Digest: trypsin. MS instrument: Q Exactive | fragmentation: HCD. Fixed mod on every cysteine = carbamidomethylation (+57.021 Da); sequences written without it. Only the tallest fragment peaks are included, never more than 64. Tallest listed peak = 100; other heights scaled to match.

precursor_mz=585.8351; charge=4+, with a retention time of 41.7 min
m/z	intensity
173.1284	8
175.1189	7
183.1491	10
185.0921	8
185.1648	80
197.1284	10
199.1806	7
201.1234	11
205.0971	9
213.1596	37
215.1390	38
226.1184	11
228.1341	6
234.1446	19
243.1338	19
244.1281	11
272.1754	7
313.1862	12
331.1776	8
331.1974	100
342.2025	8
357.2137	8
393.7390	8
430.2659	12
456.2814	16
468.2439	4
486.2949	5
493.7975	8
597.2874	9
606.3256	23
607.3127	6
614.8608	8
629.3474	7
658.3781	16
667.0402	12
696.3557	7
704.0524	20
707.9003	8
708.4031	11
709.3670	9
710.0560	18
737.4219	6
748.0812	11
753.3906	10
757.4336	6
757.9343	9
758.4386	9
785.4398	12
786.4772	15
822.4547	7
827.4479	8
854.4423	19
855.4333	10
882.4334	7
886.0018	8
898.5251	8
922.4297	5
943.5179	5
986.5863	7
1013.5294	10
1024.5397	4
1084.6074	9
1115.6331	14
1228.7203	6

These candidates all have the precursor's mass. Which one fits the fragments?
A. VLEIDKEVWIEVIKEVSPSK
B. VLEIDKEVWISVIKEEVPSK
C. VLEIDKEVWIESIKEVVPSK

Choice C, VLEIDKEVWIESIKEVVPSK. The b and y ion matches total 17 for A, 16 for B and 21 for C.

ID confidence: 0.99
Marked peaks: 234.1446: y(2); 331.1974: y(3); 430.2659: y(4); 658.3781: y(6); 786.4772: y(7); 393.7390: y(7) 2+; 986.5863: y(9); 493.7975: y(9) 2+; 1115.6331: y(10); 1228.7203: y(11); 614.8608: y(11) 2+; 707.9003: y(12) 2+; 757.4336: y(13) 2+; 886.0018: y(15) 2+; 943.5179: y(16) 2+; 629.3474: y(16) 3+; 667.0402: y(17) 3+; 710.0560: y(18) 3+; 213.1596: b(2); 342.2025: b(3); 827.4479: b(7); 313.1862: y(3)-H2O; 185.1648: a(2); 173.1284: internal SI-CO; 185.0921: internal PS; 197.1284: internal VP; 201.1234: internal SI; 215.1390: internal LE-CO; 243.1338: internal LE; 244.1281: internal DK; 357.2137: internal IDK; 456.2814: internal KEVV; 708.4031: y(12) 2+ 13C; 757.9343: y(13) 2+ 13C; 758.4386: y(13) 2+ 13C2